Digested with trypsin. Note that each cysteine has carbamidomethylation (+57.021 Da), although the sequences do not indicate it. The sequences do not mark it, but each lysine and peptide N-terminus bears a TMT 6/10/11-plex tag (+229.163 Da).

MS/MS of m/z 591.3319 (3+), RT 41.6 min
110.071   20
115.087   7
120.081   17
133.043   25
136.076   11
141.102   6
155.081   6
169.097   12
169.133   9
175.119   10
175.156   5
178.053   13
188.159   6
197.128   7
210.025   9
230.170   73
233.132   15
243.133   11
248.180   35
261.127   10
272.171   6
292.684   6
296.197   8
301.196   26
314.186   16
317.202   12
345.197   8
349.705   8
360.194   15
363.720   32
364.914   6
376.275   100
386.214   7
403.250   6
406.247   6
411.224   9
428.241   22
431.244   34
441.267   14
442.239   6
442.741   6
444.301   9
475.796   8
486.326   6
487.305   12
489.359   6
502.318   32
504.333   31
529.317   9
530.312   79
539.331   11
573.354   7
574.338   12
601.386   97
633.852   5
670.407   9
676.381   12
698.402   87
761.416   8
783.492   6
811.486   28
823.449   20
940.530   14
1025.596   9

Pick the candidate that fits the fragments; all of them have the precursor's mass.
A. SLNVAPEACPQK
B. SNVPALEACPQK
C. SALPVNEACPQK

It is B, SNVPALEACPQK.

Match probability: 99%
Ion assignments:
ion	m/z
y1 +K	376.275
y2 +Q	504.333
y3 +P	601.386
y3^2	301.196
y4 +C	761.416
b1 +S	317.202
b2 +N	431.244
b3 +V	530.312
b5 +PA	698.402
b6 +L	811.486
b7 +E	940.530
y2-18	486.326
y2-17	487.305
y3-17^2	292.684
a2	403.250
a3	502.318
a5	670.407
a6	783.492
int. PA-28	141.102
int. PA	169.097
int. VP-28	169.133
int. VP	197.128
int. LE	243.133
int. PALE	411.224
imm C(cam)	133.043
intact tag	230.170